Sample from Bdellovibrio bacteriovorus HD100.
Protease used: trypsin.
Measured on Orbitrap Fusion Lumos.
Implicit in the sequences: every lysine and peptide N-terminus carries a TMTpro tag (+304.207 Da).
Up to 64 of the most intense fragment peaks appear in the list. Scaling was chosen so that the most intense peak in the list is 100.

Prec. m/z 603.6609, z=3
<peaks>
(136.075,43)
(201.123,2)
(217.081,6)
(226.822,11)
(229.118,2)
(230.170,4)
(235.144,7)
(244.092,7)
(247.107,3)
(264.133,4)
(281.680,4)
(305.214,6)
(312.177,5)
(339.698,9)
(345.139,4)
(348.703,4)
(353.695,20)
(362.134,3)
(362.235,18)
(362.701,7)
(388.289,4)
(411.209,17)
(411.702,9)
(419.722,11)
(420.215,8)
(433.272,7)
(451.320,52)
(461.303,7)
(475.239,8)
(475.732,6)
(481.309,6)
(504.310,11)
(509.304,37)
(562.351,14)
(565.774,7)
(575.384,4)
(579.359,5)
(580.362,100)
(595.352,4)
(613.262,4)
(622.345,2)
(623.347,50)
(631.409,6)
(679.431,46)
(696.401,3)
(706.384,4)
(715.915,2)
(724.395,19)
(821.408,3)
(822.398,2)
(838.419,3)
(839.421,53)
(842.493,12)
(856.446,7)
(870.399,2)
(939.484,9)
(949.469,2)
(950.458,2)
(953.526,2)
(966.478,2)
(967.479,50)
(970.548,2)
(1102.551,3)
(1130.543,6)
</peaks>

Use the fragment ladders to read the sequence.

Precursor (3+) at m/z 603.6609: neutral mass 1807.961 Da.

y ions in order from the C-terminus, measured from water plus a proton (19.018):
y1 451.320: +432.302 = K(+304.21)
y2 580.362: +129.042 = E
y3 679.431: +99.069 = V
y4 842.493: +163.062 = Y
y5 970.548: +128.055 = Q
Last y ion to MH+: 838.42 = a gap, not read here

For the b series, read from the N-terminus and start from a proton (1.007):
b1 362.235: +361.228 = G with the terminal +304.21
b2 509.304: +147.069 = F
b3 623.347: +114.043 = N
b4 724.395: +101.048 = T
b5 839.421: +115.026 = D
b6 967.479: +128.058 = Q
b7 1130.543: +163.064 = Y
How far from the last b ion to MH+ minus water? 660.41 = a gap, not read here

The matched peptide reads GFNTDQYVEK and has a calculated mass of 1807.960 Da.

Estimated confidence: near certain, 99%
Peak labels: 136.075 = Imm-Y, 201.123 = internal VE-CO, 217.081 = internal TD, 229.118 = internal VE, 244.092 = internal DQ, 281.680 = y2-H2O++, 305.214 = cleaved tag, 345.139 = internal TDQ, 362.235 = b1, 451.320 = y1, 481.309 = a2, 509.304 = b2, 562.351 = y2-H2O, 580.362 = y2, 595.352 = a3, 623.347 = b3, 679.431 = y3, 696.401 = a4, 706.384 = b4-H2O, 724.395 = b4, 821.408 = b5-H2O, 822.398 = b5-NH3, 839.421 = b5, 842.493 = y4, 939.484 = a6, 949.469 = b6-H2O, 950.458 = b6-NH3, 953.526 = y5-NH3, 967.479 = b6, 970.548 = y5, 1102.551 = a7, 1130.543 = b7